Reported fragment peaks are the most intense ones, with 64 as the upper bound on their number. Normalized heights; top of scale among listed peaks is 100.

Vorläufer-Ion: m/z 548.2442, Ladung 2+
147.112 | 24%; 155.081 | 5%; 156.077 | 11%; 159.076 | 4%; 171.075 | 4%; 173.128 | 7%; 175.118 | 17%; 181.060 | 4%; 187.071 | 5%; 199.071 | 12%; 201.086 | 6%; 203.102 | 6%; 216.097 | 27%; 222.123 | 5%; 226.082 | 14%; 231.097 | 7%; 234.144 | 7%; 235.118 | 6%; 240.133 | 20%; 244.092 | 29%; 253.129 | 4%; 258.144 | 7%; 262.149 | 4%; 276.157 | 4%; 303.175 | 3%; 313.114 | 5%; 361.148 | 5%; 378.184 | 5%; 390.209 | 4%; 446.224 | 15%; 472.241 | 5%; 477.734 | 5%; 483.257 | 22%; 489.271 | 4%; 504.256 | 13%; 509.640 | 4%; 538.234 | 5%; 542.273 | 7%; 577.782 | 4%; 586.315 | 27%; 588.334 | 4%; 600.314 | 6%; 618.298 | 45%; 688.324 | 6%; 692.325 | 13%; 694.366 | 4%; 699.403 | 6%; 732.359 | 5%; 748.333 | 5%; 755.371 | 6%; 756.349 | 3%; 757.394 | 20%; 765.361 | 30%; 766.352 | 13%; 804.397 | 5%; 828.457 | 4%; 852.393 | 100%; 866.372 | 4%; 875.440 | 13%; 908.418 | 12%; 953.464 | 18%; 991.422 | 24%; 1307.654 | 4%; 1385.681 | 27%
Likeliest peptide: NESFNNQSR
Match probability: 0.99
Molecular formula: C43H66N16O18
Theoretical neutral mass: 1094.4741 Da
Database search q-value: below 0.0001
Source protein: E3 ubiquitin-protein ligase RNF10 (RNF10, Q8N5U6)
Location: 74-82
Organism: Homo sapiens
Neutral mass: 1094.474 Da
Fragment annotation:
- y1+, 175.118
- y2+, 262.149
- y3+, 390.209
- y4+, 504.256
- y5+, 618.298
- y6+, 765.361
- y7+, 852.393
- b2+, 244.092
- y6-NH3+, 748.333
- b2-H2O+, 226.082
- b3-H2O+, 313.114
- a2+, 216.097

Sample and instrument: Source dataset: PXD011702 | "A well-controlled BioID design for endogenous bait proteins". The sample was prepared from Homo sapiens. Recorded for this sample: strain: HCT116; material: cells; treatment: doxorubicin and biotin; dose: doxorubicin 1 µM; biotin 50 µM; time: 24 h; medium: McCoy's 5A with dialyzed FBS; extract: streptavidin enrichment of biotinylated proteins. Protease for the digest: trypsin. The instrument in this experiment was Q Exactive. Where isotope peaks gave a fragment's charge, it was converted to its singly charged m/z.